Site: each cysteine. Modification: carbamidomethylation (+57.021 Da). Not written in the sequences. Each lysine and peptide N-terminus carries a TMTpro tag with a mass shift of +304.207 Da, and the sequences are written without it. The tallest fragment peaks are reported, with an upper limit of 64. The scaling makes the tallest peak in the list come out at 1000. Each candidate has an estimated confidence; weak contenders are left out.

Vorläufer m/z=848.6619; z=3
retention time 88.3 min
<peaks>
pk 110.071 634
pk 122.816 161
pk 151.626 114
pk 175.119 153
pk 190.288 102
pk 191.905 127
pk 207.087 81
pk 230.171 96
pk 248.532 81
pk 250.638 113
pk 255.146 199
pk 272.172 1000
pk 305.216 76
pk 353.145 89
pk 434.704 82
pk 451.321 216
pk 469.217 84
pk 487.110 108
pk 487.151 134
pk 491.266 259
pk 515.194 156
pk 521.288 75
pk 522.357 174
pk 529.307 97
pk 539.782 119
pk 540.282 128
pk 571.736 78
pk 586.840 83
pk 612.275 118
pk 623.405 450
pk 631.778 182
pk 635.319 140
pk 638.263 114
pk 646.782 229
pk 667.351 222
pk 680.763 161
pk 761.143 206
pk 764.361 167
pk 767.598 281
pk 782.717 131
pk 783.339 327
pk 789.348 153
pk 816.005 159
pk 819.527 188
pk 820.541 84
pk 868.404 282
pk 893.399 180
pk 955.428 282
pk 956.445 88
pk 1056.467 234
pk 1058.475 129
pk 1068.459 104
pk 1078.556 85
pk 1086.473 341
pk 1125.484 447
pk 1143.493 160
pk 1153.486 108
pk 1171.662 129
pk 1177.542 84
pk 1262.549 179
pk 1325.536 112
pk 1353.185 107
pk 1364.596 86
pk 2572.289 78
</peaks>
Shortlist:
  ESYS[Phospho]DSMHS[Phospho]YEEFSEPR [highly likely, 95%]
Modifications: phosphorylation on S4 and phosphorylation on S9; Precursor error: +3.0 ppm; Bond coverage: 8 of 16; Protein: Protein unc-13 homolog A (Unc13a, Q4KUS2); Residues: 236-252; Taxon: Mus musculus; Observed mass: 2542.964 Da; Order not fixed by the main ion series: E1-S2, Y3-M7, H8-S9, F13-E15
Annotated peaks: 110.071 = imm(H) | 175.119 = y1 | 255.146 = y2-NH3 | 272.172 = y2 | 305.216 = intact tag | 521.288 = b2 | 612.275 = b8-H3PO4(2+) | 631.778 = y10-H3PO4(2+) | 635.319 = y5 | 680.763 = y10(2+) | 764.361 = y6 | 816.005 = p-H3PO4(3+) | 868.404 = b5-H3PO4 | 893.399 = y7 | 955.428 = b6-H3PO4 | 1056.467 = y8 | 1086.473 = b7-H3PO4 | 1125.484 = y9-H3PO4 | 1262.549 = y10-H3PO4

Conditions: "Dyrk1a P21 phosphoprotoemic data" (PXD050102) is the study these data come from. The sample analysed here came from Mus musculus. Recorded for this sample: material: whole brain; time: postnatal day 21; extract: phosphopeptide immunoaffinity enrichment. enzyme=trypsin. Instrument: Orbitrap Fusion; fragmentation: HCD.